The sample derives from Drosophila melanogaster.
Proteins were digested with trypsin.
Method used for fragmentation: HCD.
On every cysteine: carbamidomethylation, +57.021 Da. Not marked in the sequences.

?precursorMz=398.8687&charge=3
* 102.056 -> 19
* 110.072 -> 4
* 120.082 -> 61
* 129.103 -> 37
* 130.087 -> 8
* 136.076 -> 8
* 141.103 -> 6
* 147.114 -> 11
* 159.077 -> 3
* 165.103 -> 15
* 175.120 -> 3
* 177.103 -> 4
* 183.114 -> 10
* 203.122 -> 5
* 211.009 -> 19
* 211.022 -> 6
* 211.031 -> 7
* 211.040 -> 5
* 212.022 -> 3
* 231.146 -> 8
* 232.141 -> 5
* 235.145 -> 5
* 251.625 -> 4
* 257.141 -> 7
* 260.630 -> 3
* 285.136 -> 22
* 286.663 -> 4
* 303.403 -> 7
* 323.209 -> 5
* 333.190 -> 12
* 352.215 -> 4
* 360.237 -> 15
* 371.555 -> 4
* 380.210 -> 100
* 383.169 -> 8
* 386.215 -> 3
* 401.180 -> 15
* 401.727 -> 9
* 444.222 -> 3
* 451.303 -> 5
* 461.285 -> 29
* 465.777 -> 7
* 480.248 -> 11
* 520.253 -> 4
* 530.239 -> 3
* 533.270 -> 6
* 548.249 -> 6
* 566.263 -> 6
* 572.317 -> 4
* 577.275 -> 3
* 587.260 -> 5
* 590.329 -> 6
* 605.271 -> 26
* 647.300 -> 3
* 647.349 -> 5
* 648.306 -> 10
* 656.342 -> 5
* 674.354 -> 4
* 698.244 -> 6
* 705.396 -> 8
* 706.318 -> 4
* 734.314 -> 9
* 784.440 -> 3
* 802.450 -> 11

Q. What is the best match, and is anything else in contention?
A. ERDFGETGRK (prob. 99%)

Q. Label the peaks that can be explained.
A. 102.06 (a1), 120.08 (Imm-F), 129.10 (y1-H2O), 130.09 (y1-NH3), 147.11 (y1), 231.15 (y4++), 286.66 (y5-H2O++), 360.24 (y3), 383.17 (b3-H2O), 401.18 (b3), 444.22 (internal ETGR), 461.29 (y4), 520.25 (a4), 530.24 (b4-H2O), 548.25 (b4), 572.32 (y5-H2O), 577.28 (a5), 587.26 (b5-H2O), 590.33 (y5), 605.27 (b5), 647.35 (y6), 706.32 (a6), 734.31 (b6)

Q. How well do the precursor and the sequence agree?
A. +4.5 ppm, based on a calculated m/z of 398.8669.